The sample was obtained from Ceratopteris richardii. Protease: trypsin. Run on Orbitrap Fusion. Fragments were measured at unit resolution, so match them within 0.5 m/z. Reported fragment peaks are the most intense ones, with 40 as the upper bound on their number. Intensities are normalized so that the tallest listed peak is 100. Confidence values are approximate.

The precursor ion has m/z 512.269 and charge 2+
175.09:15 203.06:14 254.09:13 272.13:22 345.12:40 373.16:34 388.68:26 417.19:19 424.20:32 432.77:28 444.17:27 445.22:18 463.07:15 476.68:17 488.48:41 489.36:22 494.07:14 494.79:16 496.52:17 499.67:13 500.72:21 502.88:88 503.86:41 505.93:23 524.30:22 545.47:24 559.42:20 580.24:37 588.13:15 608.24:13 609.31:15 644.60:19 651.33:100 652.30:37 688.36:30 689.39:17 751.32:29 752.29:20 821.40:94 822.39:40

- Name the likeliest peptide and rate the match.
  {"AMGIAYNVGK": "high"}

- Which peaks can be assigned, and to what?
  {"417.19": "y4", "580.24": "y5", "651.33": "y6", "821.40": "y8", "476.68": "y9++", "203.06": "b2", "373.16": "b4", "444.17": "b5", "175.09": "a2", "345.12": "a4", "502.88": "p-H2O++", "652.30": "y6 M+1", "822.39": "y8 M+1"}

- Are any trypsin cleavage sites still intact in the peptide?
  Zero missed sites.

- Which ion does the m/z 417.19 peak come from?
  m/z 417.19 = y4; the last 4 residues (NVGK), charge 1+.

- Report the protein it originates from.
  Dihydrolipoyl dehydrogenase (KP509_33G058700, A0A8T2QQI5), residues 420 to 429.

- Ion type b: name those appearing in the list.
  b2, b4 and b5.